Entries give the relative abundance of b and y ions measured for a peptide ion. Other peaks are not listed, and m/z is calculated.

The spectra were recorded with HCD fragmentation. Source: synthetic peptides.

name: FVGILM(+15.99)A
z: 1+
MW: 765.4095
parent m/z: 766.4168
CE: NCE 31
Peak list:
237.090 : 580 <y2>
247.144 : 320 <b2>
304.166 : 1000 <b3>
350.174 : 680 <y3>
417.250 : 390 <b4>
520.280 : 130 <y5>
530.334 : 140 <b5>

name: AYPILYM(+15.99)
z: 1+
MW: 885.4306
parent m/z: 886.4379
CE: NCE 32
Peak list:
166.053 : 710 <y1>
235.108 : 300 <b2>
329.117 : 1000 <y2>
332.160 : 770 <b3>
442.201 : 450 <y3>
445.245 : 400 <b4>
555.285 : 40 <y4>
558.329 : 310 <b5>
652.337 : 820 <y5>
721.392 : 70 <b6>

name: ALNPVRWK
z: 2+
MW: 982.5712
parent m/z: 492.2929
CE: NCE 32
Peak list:
147.113 : 40 <y1>
185.128 : 350 <b2>
299.171 : 80 <b3>
333.192 : 20 <y2>
343.211 : 300 <y5^2+>
400.232 : 260 <y6^2+>
456.774 : 40 <y7^2+>
489.293 : 50 <y3>
588.362 : 60 <y4>
651.394 : 30 <b6>
685.414 : 1000 <y5>
799.457 : 500 <y6>

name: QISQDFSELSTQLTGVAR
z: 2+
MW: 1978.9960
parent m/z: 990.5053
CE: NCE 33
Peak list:
175.119 : 150 <y1>
242.150 : 220 <b2>
246.156 : 220 <y2>
329.182 : 140 <b3>
345.224 : 40 <y3>
402.246 : 280 <y4>
457.241 : 20 <b4>
503.294 : 310 <y5>
572.267 : 40 <b5>
616.378 : 260 <y6>
719.336 : 20 <b6>
744.436 : 200 <y7>
806.368 : 10 <b7>
845.484 : 360 <y8>
932.516 : 1000 <y9>
935.411 : 10 <b8>
1045.600 : 710 <y10>
1174.643 : 380 <y11>
1261.675 : 810 <y12>
1408.743 : 450 <y13>
1523.770 : 290 <y14>
1651.829 : 70 <y15>
1738.861 : 220 <y16>

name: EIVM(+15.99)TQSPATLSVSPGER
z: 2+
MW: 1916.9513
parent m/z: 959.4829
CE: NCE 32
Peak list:
175.119 : 90 <y1>
243.134 : 190 <b2>
304.162 : 10 <y2>
342.202 : 120 <b3>
361.183 : 20 <y3>
458.236 : 380 <y4>
489.238 : 80 <b4>
545.268 : 460 <y5>
557.299 : 30 <y11^2+>
590.285 : 40 <b5>
644.336 : 100 <y6>
718.344 : 20 <b6>
731.368 : 370 <y7>
805.376 : 30 <b7>
844.452 : 160 <y8>
945.500 : 160 <y9>
1016.537 : 60 <y10>
1113.590 : 1000 <y11>
1200.622 : 670 <y12>
1328.680 : 210 <y13>
1429.728 : 290 <y14>
1576.764 : 40 <y15>
1675.832 : 10 <y16>

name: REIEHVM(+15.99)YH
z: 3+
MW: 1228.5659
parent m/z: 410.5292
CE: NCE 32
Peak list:
156.077 : 810 <y1>
286.151 : 150 <b2>
319.140 : 230 <y2>
333.172 : 530 <b5^2+>
351.655 : 30 <y5^2+>
382.706 : 140 <b6^2+>
399.235 : 230 <b3>
456.224 : 120 <b7^2+>
466.175 : 70 <y3>
528.278 : 1000 <b4>
565.244 : 70 <y4>
665.337 : 350 <b5>
764.405 : 30 <b6>

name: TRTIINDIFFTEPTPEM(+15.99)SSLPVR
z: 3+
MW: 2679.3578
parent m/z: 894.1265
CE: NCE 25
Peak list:
175.119 : 40 <y1>
371.240 : 210 <y3>
407.725 : 40 <b7^2+>
464.267 : 40 <b8^2+>
472.288 : 20 <b4>
516.263 : 490 <y9^2+>
537.801 : 60 <b9^2+>
566.787 : 20 <y10^2+>
585.372 : 50 <b5>
611.335 : 60 <b10^2+>
615.313 : 830 <y11^2+>
658.388 : 40 <y6>
661.859 : 70 <b11^2+>
679.835 : 50 <y12^2+>
699.415 : 20 <b6>
726.380 : 70 <b12^2+>
730.359 : 40 <y13^2+>
803.893 : 30 <y14^2+>
805.424 : 30 <y7>
814.442 : 110 <b7>
927.526 : 260 <b8>
1031.519 : 310 <y9>
1074.594 : 240 <b9>
1132.567 : 70 <y10>
1155.570 : 20 <b20^2+>
1221.663 : 150 <b10>
1229.620 : 1000 <y11>
1322.710 : 100 <b11>
1358.662 : 80 <y12>
1451.753 : 390 <b12>
1459.710 : 90 <y13>
1606.778 : 20 <y14>
1649.853 : 50 <b14>

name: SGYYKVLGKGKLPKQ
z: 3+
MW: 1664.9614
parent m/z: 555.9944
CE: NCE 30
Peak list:
145.061 : 267 <b2>
147.076 : 1000 <y1>
308.124 : 400 <b3>
372.224 : 533 <y3>
399.763 : 133 <y7^2+>
428.274 : 200 <y8^2+>
484.816 : 67 <y9^2+>
485.308 : 200 <y4>
534.350 : 200 <y10^2+>
591.338 : 200 <b11^2+>
598.398 : 400 <y11^2+>
647.880 : 133 <b12^2+>
670.425 : 533 <y6>
679.930 : 1000 <y12^2+>
698.351 : 333 <b6>
760.453 : 667 <b14^2+>
761.461 : 400 <y13^2+>
789.972 : 200 <y14^2+>
811.435 : 200 <b7>
855.541 : 200 <y8>
868.456 : 133 <b8>

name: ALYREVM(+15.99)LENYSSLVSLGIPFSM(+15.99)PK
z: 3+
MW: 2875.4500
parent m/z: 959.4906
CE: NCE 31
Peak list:
147.113 : 60 <y1>
185.128 : 30 <b2>
244.166 : 240 <y2>
391.201 : 90 <y3>
440.223 : 40 <b7^2+>
478.233 : 80 <y4>
496.765 : 30 <b8^2+>
504.293 : 40 <b4>
561.287 : 130 <b9^2+>
618.308 : 290 <b10^2+>
625.301 : 60 <y5>
633.336 : 30 <b5>
699.840 : 540 <b11^2+>
722.354 : 1000 <y6>
732.404 : 120 <b6>
743.356 : 70 <b12^2+>
835.438 : 160 <y7>
843.414 : 20 <b14^2+>
879.439 : 230 <b7>
892.460 : 540 <y8>
936.464 : 40 <b16^2+>
992.523 : 170 <b8>
1005.544 : 130 <y9>
1092.576 : 310 <y10>
1121.566 : 340 <b9>
1122.568 : 140 <y20^2+>
1191.644 : 120 <y11>
1235.609 : 250 <b10>
1304.728 : 40 <y12>
1391.760 : 20 <y13>
1398.672 : 80 <b11>
1478.792 : 30 <y14>
1485.704 : 50 <b12>
1572.736 : 50 <b13>
1685.820 : 40 <b14>

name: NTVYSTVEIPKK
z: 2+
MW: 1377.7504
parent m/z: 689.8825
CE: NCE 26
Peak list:
147.113 : 50 <y1>
216.098 : 500 <b2>
275.208 : 20 <y2>
315.166 : 380 <b3>
372.261 : 550 <y3>
478.230 : 90 <b4>
485.345 : 130 <y4>
532.803 : 50 <y9^2+>
565.262 : 30 <b5>
582.337 : 190 <y10^2+>
614.387 : 100 <y5>
632.861 : 80 <y11^2+>
666.309 : 10 <b6>
713.456 : 100 <y6>
765.378 : 20 <b7>
814.503 : 140 <y7>
894.420 : 50 <b8>
901.535 : 480 <y8>
1007.504 : 30 <b9>
1064.599 : 1000 <y9>
1163.667 : 290 <y10>

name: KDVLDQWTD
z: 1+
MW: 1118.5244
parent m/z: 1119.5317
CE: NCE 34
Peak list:
235.092 : 120 <y2>
244.129 : 540 <b2>
343.198 : 490 <b3>
421.172 : 130 <y3>
456.282 : 670 <b4>
549.230 : 50 <y4>
571.309 : 1000 <b5>
699.367 : 430 <b6>
777.341 : 20 <y6>
876.410 : 20 <y7>
885.446 : 360 <b7>
986.494 : 170 <b8>

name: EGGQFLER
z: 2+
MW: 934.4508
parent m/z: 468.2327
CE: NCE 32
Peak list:
175.119 : 470 <y1>
187.071 : 40 <b2>
304.162 : 650 <y2>
417.246 : 830 <y3>
564.314 : 1000 <y4>
692.373 : 90 <y5>
749.394 : 150 <y6>
806.416 : 180 <y7>

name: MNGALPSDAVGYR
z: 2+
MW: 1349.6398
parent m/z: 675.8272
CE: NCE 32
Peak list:
175.119 : 50 <y1>
246.091 : 80 <b2>
303.112 : 170 <b3>
338.182 : 10 <y2>
374.149 : 120 <b4>
395.204 : 50 <y3>
432.714 : 70 <y8^2+>
489.256 : 20 <y9^2+>
494.272 : 20 <y4>
565.309 : 140 <y5>
680.336 : 40 <y6>
767.368 : 40 <y7>
864.421 : 1000 <y8>
977.505 : 150 <y9>
1048.542 : 30 <y10>
1105.564 : 100 <y11>
1219.607 : 20 <y12>